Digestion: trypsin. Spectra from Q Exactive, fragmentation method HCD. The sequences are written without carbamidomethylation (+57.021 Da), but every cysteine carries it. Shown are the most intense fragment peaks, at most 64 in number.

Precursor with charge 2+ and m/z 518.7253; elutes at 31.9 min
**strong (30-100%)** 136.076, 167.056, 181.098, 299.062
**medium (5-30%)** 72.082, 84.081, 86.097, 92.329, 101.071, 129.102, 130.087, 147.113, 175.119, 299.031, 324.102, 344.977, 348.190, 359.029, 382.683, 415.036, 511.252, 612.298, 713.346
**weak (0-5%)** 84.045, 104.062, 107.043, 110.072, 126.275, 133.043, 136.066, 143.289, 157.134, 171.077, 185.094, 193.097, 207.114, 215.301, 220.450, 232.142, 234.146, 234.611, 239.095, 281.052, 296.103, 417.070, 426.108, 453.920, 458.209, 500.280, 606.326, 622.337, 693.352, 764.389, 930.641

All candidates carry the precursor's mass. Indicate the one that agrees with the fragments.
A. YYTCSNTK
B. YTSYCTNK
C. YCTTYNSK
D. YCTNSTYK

C

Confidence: firm
Labelled peaks:
* 147.113 = y1
* 234.146 = y2
* 348.190 = y3
* 511.252 = y4
* 612.298 = y5
* 713.346 = y6
* 324.102 = b2
* 129.102 = y1-H2O
* 130.087 = y1-NH3
* 296.103 = a2
* 84.081 = K-NH3 immonium
* 133.043 = C(cam) immonium
* 136.076 = Y immonium